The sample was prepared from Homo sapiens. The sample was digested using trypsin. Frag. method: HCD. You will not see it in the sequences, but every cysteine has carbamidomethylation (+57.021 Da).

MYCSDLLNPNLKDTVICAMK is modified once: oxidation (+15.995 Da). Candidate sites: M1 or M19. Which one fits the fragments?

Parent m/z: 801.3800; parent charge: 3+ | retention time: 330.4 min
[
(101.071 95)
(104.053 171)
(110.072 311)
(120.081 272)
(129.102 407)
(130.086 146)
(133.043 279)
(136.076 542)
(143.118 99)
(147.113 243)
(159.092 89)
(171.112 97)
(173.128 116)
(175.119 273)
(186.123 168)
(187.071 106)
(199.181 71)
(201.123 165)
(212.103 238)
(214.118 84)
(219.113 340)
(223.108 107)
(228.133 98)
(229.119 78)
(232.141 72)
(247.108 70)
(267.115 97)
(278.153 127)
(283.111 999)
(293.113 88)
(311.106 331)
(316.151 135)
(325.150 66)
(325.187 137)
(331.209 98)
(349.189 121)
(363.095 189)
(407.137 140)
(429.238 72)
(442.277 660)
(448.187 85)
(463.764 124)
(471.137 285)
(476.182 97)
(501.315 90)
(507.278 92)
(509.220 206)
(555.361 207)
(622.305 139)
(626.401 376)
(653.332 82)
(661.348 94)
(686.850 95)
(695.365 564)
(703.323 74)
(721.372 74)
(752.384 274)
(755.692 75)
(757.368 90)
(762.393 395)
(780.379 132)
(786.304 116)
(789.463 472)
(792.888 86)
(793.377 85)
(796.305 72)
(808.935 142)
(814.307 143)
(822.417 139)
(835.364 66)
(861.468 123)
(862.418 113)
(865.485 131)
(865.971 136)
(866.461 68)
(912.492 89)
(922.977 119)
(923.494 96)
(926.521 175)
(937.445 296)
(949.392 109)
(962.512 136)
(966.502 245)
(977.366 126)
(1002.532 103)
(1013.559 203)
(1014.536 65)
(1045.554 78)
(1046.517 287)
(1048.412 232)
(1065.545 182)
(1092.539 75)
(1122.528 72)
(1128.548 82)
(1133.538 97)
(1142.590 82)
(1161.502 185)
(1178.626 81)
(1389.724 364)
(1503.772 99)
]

Agreement with b2 at 311.106, y12²⁺ at 695.365 and y12 at 1389.724 is found for M1 but not for M19. The site of modification is M1; the peptide is M[Oxidation]YCSDLLNPNLKDTVICAMK.

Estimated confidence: 99%
Fragment matches: 147.11 -> y1 | 278.15 -> y2 | 349.19 -> y3 | 509.22 -> y4 | 622.31 -> y5 | 721.37 -> y6 | 822.42 -> y7 | 937.45 -> y8 | 1065.55 -> y9 | 1178.63 -> y10 | 1389.72 -> y12 | 695.37 -> y12²⁺ | 1503.77 -> y13 | 752.38 -> y13²⁺ | 808.94 -> y14²⁺ | 922.98 -> y16²⁺ | 966.50 -> y17²⁺ | 1046.52 -> y18²⁺ | 311.11 -> b2 | 471.14 -> b3 | 129.10 -> y1-H2O | 130.09 -> y1-NH3 | 686.85 -> y12-NH3²⁺ | 247.11 -> b2-CH4SO | 407.14 -> b3-CH4SO | 835.36 -> b7-CH4SO | 283.11 -> a2 | 316.15 -> SDL internal | 325.19 -> LNP internal | 363.10 -> CSD internal | 476.18 -> CSDL internal | 104.05 -> immonium M | 133.04 -> immonium C(cam) | 136.08 -> immonium Y